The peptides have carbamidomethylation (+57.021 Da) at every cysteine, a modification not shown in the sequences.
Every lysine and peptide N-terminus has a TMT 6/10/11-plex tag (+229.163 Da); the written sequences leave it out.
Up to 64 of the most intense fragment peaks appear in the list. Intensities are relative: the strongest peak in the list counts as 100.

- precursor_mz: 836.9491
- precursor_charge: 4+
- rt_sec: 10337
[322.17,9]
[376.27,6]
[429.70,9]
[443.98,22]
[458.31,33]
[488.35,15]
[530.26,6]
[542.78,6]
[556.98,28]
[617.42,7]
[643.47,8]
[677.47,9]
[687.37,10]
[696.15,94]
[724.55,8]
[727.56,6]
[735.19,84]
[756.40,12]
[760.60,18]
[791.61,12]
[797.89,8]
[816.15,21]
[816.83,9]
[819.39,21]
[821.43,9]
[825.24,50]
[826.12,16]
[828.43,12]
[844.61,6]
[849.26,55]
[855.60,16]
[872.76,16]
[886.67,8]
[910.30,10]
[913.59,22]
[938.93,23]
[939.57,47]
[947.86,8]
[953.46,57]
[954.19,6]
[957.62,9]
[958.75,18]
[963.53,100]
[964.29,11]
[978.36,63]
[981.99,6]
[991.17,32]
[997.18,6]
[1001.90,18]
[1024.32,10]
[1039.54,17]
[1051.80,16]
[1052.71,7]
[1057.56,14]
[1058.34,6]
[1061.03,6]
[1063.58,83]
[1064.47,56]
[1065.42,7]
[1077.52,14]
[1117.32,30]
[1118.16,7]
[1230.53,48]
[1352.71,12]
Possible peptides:
1) LDAKPELQDLDEEFRENNIEIVTR (confidence 0.99)
Chemical formula: C140[13C]8H240N36[15N]2O49; Calculated mass: 3343.7665 Da; Matched intensity: 64%; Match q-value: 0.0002; From protein: WASH complex subunit 5 (WASHC5, Q12768); Species: Homo sapiens
Matched peaks: 443.98: b4^2; 458.31: b2; 488.35: y4; 556.98: b6^2; 617.42: y5; 677.47: b8^2; 696.15: y11^2; 735.19: b9^2; 760.60: y12^2; 791.61: b10^2; 816.15: y13-18^2; 825.24: y13^2; 844.61: y7; 849.26: b11^2; 872.76: b18^3; 886.67: b4; 910.30: b19^3; 913.59: b12^2; 938.93: y15^2; 953.46: b20^3; 958.75: y8; 963.53: y22^3; 978.36: b13^2; 991.17: b21^3; 1001.90: y23^3; 1051.80: b14^2 or y17-18^2; 1117.32: y18^2; 1230.53: y20^2

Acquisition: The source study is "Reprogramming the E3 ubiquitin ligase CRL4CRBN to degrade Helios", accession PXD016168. The origin of the sample is Homo sapiens. Conditions of this sample: run type: fraction series; strain: Jurkat; material: cells; health: T-cell acute lymphoblastic leukemia cell line; time: 4 hours; tmt channels: vehicle (DMSO) x3, ALV1 1 µM, ALV2 1 µM; fraction: 9. The protease here was trypsin. Which instrument and fragmentation? Orbitrap Fusion Lumos and CID. MS2 resolution: low (0.5 m/z tolerance).